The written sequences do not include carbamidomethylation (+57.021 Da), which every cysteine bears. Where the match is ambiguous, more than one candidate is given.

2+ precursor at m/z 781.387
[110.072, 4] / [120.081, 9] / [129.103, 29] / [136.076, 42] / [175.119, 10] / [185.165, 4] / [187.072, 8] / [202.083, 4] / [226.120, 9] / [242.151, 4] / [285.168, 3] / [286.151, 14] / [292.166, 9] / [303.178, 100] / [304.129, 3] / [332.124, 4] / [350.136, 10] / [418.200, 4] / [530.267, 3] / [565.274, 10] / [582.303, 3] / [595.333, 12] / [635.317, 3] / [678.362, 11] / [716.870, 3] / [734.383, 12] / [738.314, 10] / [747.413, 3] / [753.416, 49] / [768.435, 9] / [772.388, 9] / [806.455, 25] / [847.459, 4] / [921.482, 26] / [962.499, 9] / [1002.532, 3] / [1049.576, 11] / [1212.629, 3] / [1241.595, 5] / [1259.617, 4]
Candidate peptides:
1) EGYYKDKLFDQR, 99%
PTMs: none
Theoretical neutral mass: 1560.7573 Da
Share of listed intensity explained: 64%
Backbone bonds with an ion: 10 of 11
Species: Homo sapiens
Neutral mass: 1560.759 Da
Residues whose order the peaks leave open: F9-D10
Fragment ions:
y2 303.178
Imm-Y 136.076
y7 921.482
y6 806.455
y2-NH3 286.151
y5 678.362
y8 1049.576
b6-H2O 738.314
y1 175.119
b3 350.136
y4 565.274
internal YK 292.166
Imm-F 120.081
p-H2O²⁺ 772.388
b2 187.072
b10-H2O 1241.595
b3-H2O 332.124
y2-H2O 285.168
y11²⁺ 716.870

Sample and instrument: Source species: Homo sapiens. The technique used to fragment the peptides was HCD.